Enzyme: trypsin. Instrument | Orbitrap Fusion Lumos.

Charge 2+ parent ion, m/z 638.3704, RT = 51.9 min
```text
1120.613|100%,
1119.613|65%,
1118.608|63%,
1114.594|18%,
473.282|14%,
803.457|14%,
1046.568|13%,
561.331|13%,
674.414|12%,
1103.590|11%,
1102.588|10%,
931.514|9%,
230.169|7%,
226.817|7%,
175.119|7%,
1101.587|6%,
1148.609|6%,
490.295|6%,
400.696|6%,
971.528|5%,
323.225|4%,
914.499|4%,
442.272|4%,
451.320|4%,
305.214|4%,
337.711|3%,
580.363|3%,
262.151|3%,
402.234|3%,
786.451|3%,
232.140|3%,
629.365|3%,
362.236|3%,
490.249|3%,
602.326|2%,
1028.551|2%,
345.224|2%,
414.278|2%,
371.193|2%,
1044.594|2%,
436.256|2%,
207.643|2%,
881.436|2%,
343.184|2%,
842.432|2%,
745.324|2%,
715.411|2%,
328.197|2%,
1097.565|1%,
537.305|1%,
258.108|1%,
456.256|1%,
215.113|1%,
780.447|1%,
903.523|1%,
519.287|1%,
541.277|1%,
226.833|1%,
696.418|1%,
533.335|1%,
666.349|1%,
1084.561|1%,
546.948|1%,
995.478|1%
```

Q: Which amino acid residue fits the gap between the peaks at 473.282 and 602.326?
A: The peaks are 129.044 apart, matching glutamate (E) with residue mass 129.043.

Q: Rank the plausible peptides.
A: [TMTpro]-GGAALEQLGR
Posterior probability: 99%

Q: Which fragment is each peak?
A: 175.119 y1 +R, 232.140 y2 +G, 345.224 y3 +L, 473.282 y4 +Q, 602.326 y5 +E, 715.411 y6 +L, 786.451 y7 +A, 914.499 y9 +GA, 362.236 b1 +[TMTpro]-G, 490.295 b3 +GA, 561.331 b4 +A, 674.414 b5 +L, 803.457 b6 +E, 931.514 b7 +Q, 1044.594 b8 +L, 215.113 y2-17, 328.197 y3-17, 456.256 y4-17, 533.335 a4, 903.523 a7, 629.365 prec-18(2+), 371.193 internal LEQ, 305.214 intact tag